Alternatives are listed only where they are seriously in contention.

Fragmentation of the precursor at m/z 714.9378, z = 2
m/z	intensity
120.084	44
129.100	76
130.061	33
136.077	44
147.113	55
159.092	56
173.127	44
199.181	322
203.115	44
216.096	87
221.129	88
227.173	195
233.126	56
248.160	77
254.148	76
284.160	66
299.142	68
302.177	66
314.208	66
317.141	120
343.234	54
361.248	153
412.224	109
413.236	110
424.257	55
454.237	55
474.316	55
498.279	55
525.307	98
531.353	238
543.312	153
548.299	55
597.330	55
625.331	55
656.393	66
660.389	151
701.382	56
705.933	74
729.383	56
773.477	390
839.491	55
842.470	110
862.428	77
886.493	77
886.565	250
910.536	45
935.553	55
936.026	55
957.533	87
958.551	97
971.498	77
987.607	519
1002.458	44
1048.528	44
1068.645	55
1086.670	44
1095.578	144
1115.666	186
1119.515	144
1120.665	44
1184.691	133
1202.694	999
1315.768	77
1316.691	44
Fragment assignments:
* 147.113 = y1 +K
* 248.160 = y2 +T
* 361.248 = y3 +I
* 531.353 = y5 +GI
* 660.389 = y6 +E
* 773.477 = y7 +L
* 886.565 = y8 +I
* 987.607 = y9 +T
* 1115.666 = y10 +Q
* 1202.694 = y11 +S
* 1315.768 = y12 +I
* 227.173 = b2 +LI
* 314.208 = b3 +S
* 543.312 = b5 +QT
* 656.393 = b6 +I
* 1068.645 = b10
* 343.234 = y3-H2O
* 1184.691 = y11-H2O
* 424.257 = b4-H2O
* 525.307 = b5-H2O
* 199.181 = a2
* 705.933 = prec-H2O++
* 216.096 = internal-SQ
* 413.236 = internal-ILEG
Proposed sequence: LISQTILEGIITK
Confidence in the match: very high
Other possibilities: -
Molecular formula: C65H117N15O20
Calculated monoisotopic mass: 1427.8599 Da
Mass error: +0.8 ppm
Matched intensity: 63%
Bonds covered: 11 of 12
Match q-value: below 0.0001

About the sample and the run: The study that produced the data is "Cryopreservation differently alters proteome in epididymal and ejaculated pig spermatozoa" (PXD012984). This sample is of Sus scrofa domesticus origin. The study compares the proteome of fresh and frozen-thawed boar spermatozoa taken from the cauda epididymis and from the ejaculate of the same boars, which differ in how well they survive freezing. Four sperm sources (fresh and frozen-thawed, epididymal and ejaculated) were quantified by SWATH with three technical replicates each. Conditions of this sample: material: spermatozoa. Proteins were cut into peptides with trypsin. Measured on TripleTOF 5600.